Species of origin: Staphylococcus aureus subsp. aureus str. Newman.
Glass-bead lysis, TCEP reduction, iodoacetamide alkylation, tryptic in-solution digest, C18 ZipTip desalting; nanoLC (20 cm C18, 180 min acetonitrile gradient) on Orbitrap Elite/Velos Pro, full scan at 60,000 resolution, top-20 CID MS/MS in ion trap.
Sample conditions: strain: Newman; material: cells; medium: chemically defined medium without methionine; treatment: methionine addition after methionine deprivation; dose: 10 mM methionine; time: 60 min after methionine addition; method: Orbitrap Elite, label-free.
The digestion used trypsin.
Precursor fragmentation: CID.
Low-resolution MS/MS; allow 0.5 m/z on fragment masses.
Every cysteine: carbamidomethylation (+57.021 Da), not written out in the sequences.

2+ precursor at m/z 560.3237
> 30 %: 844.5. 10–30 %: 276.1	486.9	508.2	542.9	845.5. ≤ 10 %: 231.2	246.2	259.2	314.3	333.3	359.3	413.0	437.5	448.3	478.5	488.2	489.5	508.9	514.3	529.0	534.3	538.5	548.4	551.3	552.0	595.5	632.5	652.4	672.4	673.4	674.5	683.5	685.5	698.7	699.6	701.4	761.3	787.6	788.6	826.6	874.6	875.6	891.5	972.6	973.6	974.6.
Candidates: {"FKGDLAEIVK": "very high, 99%"}
PTMs: none; Formula: C52H86N12O15; Calculated monoisotopic mass: 1118.6336 Da; Organism: Staphylococcus aureus; Residues the ladder does not order: L5-A6
Ions assigned:
246.2,y2+
276.1,b2+
359.3,y3+
448.3,b4+
486.9,y9++
488.2,y4+
551.3,p-H2O++
672.4,y6+
673.4,y6+ iso1
761.3,b7+
787.6,y7+
788.6,y7+ iso1
844.5,y8+
845.5,y8+ iso1
874.6,b8+
875.6,b8+ iso1
973.6,b9+
974.6,b9+ iso1